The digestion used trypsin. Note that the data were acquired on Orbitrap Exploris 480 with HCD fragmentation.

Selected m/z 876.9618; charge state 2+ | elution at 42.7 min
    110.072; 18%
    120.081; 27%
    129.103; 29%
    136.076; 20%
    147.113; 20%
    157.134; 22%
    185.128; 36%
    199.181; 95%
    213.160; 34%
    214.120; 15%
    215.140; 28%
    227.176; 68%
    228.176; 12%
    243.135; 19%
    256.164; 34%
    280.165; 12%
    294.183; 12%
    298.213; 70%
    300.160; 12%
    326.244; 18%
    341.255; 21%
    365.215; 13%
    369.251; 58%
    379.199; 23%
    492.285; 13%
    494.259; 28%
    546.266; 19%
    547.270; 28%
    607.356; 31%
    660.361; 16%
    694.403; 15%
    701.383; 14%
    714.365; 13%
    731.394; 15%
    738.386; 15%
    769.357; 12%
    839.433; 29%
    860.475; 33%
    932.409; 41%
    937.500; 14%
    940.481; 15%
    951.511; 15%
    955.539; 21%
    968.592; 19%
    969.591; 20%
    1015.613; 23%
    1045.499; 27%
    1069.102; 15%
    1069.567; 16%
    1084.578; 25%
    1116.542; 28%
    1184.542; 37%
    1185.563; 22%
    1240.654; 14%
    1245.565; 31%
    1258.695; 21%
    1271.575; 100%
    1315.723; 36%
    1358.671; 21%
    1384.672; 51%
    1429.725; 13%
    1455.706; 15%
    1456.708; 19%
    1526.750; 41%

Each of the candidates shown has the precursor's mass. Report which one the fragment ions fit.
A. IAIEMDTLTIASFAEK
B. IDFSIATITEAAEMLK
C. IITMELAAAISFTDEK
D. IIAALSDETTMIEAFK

D: IIAALSDETTMIEAFK. The b and y ions that match come to 5 for A, 1 for B, 4 for C and 16 for D.

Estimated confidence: firm, 99%
Assignments:
120.081 imm(F)
129.103 y_1-18
147.113 y_1
157.134 internal IA-28
185.128 internal IA
199.181 a_2
215.140 internal IE-28
227.176 b_2
243.135 internal IE
256.164 internal IAA
294.183 y_2
298.213 b_3
341.255 a_4
365.215 y_3
369.251 b_4
494.259 y_4
607.356 y_5
738.386 y_6
839.433 y_7
940.481 y_8
1184.542 y_10
1271.575 y_11
1384.672 y_12
1455.706 y_13
1456.708 y_13 13C
1526.750 y_14
Apparently also in the isolation window: LVILGGGESGVGTALLGIK/2 at m/z 877.52, with b_2 213.160, b_3 326.244, y_11 1015.613, y_14 1258.695, y_15 1315.723